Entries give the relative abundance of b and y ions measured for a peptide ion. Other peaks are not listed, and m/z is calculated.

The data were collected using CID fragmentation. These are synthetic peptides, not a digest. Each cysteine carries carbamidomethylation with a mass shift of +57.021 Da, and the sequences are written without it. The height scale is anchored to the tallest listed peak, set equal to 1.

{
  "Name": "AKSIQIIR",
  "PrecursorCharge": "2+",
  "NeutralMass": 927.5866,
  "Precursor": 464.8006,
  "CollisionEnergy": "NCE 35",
  "ions": [[175.119, 0.05, "y1"], [200.139, 0.22, "b2"], [287.171, 0.04, "b3"], [288.203, 0.07, "y2"], [365.235, 0.01, "y6++"], [400.255, 0.04, "b4"], [401.287, 0.10, "y3"], [429.282, 0.15, "y7++"], [528.314, 0.02, "b5"], [529.346, 0.18, "y4"], [641.398, 0.03, "b6"], [642.430, 0.21, "y5"], [729.462, 1.00, "y6"], [754.482, 0.05, "b7"]]
}

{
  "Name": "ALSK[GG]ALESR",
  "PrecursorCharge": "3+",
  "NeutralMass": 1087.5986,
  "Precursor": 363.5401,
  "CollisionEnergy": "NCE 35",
  "ions": [[185.128, 0.16, "b2"], [252.642, 0.08, "y4++"], [257.653, 0.02, "b4++"], [262.151, 0.09, "y2"], [272.160, 0.02, "b3"], [288.161, 0.02, "y5++"], [293.171, 0.04, "b5++"], [349.713, 0.17, "b6++"], [391.194, 0.35, "y3"], [409.230, 0.04, "y6++"], [414.235, 0.03, "b7++"], [452.746, 1.00, "y7++"], [504.278, 0.07, "y4"], [509.288, 0.03, "y8++"], [514.298, 0.03, "b4"], [575.315, 0.04, "y5"], [585.336, 0.05, "b5"]]
}

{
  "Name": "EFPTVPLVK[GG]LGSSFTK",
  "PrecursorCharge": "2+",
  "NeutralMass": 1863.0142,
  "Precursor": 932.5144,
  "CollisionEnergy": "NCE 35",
  "ions": [[374.171, 0.02, "b3"], [482.261, 0.03, "y4"], [569.293, 0.04, "y5"], [574.287, 0.09, "b5"], [619.861, 0.02, "b10++"], [626.314, 0.08, "y6"], [645.874, 0.16, "y11++"], [648.372, 0.01, "b11++"], [671.340, 0.02, "b6"], [695.409, 0.05, "y12++"], [735.404, 0.01, "b13++"], [739.398, 0.08, "y7"], [745.932, 0.07, "y13++"], [784.424, 0.04, "b7"], [794.459, 0.80, "y14++"], [808.938, 0.03, "b14++"], [859.462, 0.23, "b15++"], [867.993, 0.26, "y15++"], [883.492, 0.04, "b8"], [981.536, 0.11, "y8"], [1080.605, 0.06, "y9"], [1125.630, 0.05, "b9"], [1193.689, 0.02, "y10"], [1238.714, 0.02, "b10"], [1290.742, 1.00, "y11"], [1382.768, 0.01, "b12"], [1389.810, 0.02, "y12"], [1490.858, 0.02, "y13"], [1587.911, 0.03, "y14"], [1717.916, 0.02, "b15"]]
}

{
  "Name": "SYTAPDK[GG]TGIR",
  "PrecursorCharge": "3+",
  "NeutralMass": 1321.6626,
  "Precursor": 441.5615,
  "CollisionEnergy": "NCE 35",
  "ions": [[175.119, 0.01, "y1"], [223.640, 0.05, "y4++"], [251.103, 0.23, "b2"], [288.203, 0.02, "y2"], [345.224, 0.29, "y3"], [352.150, 0.12, "b3"], [402.222, 0.02, "y6++"], [423.187, 0.04, "b4"], [446.272, 0.06, "y4"], [450.749, 0.41, "y7++"], [486.267, 0.18, "y8++"], [489.730, 0.02, "b8++"], [536.791, 1.00, "y9++"], [618.323, 0.04, "y10++"], [900.490, 0.01, "y7"]]
}

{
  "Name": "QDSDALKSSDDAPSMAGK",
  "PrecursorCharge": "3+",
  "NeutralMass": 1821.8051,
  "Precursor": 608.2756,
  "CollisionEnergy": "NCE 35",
  "ions": [[204.134, 0.02, "y2"], [244.093, 0.04, "b2"], [275.171, 0.04, "y3"], [295.652, 0.28, "y6++"], [331.125, 0.04, "b3"], [406.212, 0.04, "y4"], [493.244, 0.08, "y5"], [517.189, 0.02, "b5"], [524.233, 0.09, "b10++"], [533.229, 0.15, "y11++"], [581.747, 0.06, "b11++"], [590.297, 1.00, "y6"], [597.277, 0.32, "y12++"], [630.273, 0.02, "b6"], [653.819, 0.17, "y13++"], [661.334, 0.19, "y7"], [689.338, 0.25, "y14++"], [746.851, 0.09, "y15++"], [776.361, 0.23, "y8"], [790.367, 0.38, "y16++"], [838.857, 0.04, "b17++"], [847.880, 0.08, "y17++"], [891.388, 0.08, "y9"], [978.420, 0.04, "y10"], [1065.452, 0.08, "y11"]]
}

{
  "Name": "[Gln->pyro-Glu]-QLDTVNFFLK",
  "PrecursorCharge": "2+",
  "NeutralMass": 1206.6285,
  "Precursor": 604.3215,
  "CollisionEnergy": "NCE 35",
  "ions": [[225.123, 0.02, "b2"], [260.197, 0.06, "y2"], [340.150, 0.02, "b3"], [407.265, 0.14, "y3"], [434.750, 0.02, "y7++"], [441.198, 0.23, "b4"], [492.263, 0.09, "y8++"], [540.266, 0.38, "b5"], [554.334, 0.19, "y4"], [654.309, 0.05, "b6"], [668.377, 1.00, "y5"], [767.445, 0.25, "y6"], [801.378, 0.14, "b7"], [868.493, 0.04, "y7"], [948.446, 0.10, "b8"], [1061.530, 0.20, "b9"]]
}

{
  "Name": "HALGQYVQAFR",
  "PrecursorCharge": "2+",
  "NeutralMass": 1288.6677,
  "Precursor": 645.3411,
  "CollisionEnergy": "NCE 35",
  "ions": [[209.103, 0.25, "b2"], [322.187, 0.09, "y2"], [379.209, 0.02, "b4"], [393.224, 0.06, "y3"], [507.267, 0.07, "b5"], [521.283, 0.12, "y4"], [576.812, 0.03, "y10++"], [620.352, 0.10, "y5"], [670.331, 0.05, "b6"], [769.399, 0.08, "b7"], [783.415, 0.16, "y6"], [897.458, 0.06, "b8"], [911.473, 0.09, "y7"], [968.495, 0.68, "y8"], [1081.579, 1.00, "y9"], [1115.563, 0.05, "b10"], [1152.616, 0.21, "y10"]]
}

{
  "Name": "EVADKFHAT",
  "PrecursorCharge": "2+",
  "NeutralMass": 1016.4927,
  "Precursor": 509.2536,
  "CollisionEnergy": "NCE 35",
  "ions": [[191.103, 0.12, "y2"], [229.118, 0.24, "b2"], [300.155, 0.12, "b3"], [328.162, 0.12, "y3"], [359.680, 0.06, "y6++"], [395.198, 0.59, "y7++"], [414.206, 0.24, "b7++"], [415.182, 0.18, "b4"], [444.732, 0.41, "y8++"], [449.725, 1.00, "b8++"], [475.230, 0.29, "y4"], [603.325, 0.29, "y5"], [690.346, 0.06, "b6"], [718.352, 0.18, "y6"], [789.389, 0.76, "y7"], [827.405, 0.18, "b7"]]
}

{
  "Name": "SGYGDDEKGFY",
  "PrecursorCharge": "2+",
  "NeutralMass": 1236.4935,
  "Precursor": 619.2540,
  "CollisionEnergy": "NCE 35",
  "ions": [[182.081, 0.18, "y1"], [308.124, 0.13, "b3"], [329.150, 0.07, "y2"], [365.146, 0.06, "b4"], [386.171, 0.02, "y3"], [455.183, 0.01, "b9++"], [480.173, 0.12, "b5"], [514.266, 0.64, "y4"], [528.717, 0.29, "b10++"], [547.227, 0.86, "y9++"], [575.738, 0.06, "y10++"], [595.199, 0.09, "b6"], [643.309, 0.14, "y5"], [724.242, 0.05, "b7"], [758.336, 0.21, "y6"], [852.337, 0.10, "b8"], [873.362, 0.20, "y7"], [909.358, 0.14, "b9"], [930.384, 0.71, "y8"], [1056.427, 1.00, "b10"], [1093.447, 0.05, "y9"]]
}

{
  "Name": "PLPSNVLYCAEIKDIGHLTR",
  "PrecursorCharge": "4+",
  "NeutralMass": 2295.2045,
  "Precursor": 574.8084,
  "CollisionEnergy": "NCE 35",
  "ions": [[211.144, 0.03, "b2"], [348.711, 0.02, "y6++"], [526.310, 0.01, "y4"], [563.631, 0.01, "y14+++"], [696.415, 1.00, "y6"], [706.869, 0.02, "y12++"], [733.725, 0.02, "y19+++"], [788.401, 0.05, "y13++"], [800.906, 0.03, "b14++"], [844.943, 0.04, "y14++"], [951.499, 0.01, "y16++"]]
}

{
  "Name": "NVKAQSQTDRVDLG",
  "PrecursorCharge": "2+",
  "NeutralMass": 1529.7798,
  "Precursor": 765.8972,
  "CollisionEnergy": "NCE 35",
  "ions": [[342.214, 0.03, "b3"], [378.704, 0.01, "b7++"], [403.219, 0.02, "y4"], [413.251, 0.06, "b4"], [429.227, 0.22, "b8++"], [486.741, 0.03, "b9++"], [541.309, 0.05, "b5"], [559.320, 0.17, "y5"], [564.791, 0.09, "b10++"], [595.294, 0.02, "y11++"], [614.326, 0.22, "b11++"], [628.341, 0.03, "b6"], [659.341, 0.40, "y12++"], [671.839, 1.00, "b12++"], [674.347, 0.06, "y6"], [708.876, 0.06, "y13++"], [728.381, 0.29, "b13++"], [756.400, 0.07, "b7"], [775.394, 0.04, "y7"], [857.448, 0.01, "b8"], [903.453, 0.04, "y8"], [972.474, 0.10, "b9"], [990.485, 0.16, "y9"], [1118.544, 0.11, "y10"], [1128.576, 0.01, "b10"], [1189.581, 0.31, "y11"], [1317.676, 0.05, "y12"]]
}

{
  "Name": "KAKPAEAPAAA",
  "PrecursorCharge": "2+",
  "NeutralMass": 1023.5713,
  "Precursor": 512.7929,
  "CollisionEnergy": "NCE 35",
  "ions": [[200.139, 0.03, "b2"], [328.234, 0.07, "b3"], [329.182, 0.16, "y4"], [397.232, 0.06, "b8++"], [400.219, 0.08, "y5"], [425.287, 0.02, "b4"], [432.751, 0.39, "b9++"], [468.269, 1.00, "b10++"], [496.324, 0.03, "b5"], [625.367, 0.12, "b6"], [696.404, 0.26, "b7"], [697.352, 0.21, "y8"], [793.457, 0.02, "b8"], [825.446, 0.03, "y9"], [864.494, 0.07, "b9"], [896.484, 0.07, "y10"]]
}

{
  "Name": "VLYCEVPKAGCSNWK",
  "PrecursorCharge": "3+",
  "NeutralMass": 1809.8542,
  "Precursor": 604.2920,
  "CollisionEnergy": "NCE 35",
  "ions": [[213.160, 0.03, "b2"], [524.256, 0.05, "y9++"], [534.267, 0.19, "y4"], [573.790, 0.03, "y10++"], [638.311, 0.03, "y11++"], [639.305, 0.02, "b11++"], [718.326, 0.14, "y12++"], [764.365, 0.01, "b6"], [799.858, 1.00, "y13++"], [856.400, 0.08, "y14++"]]
}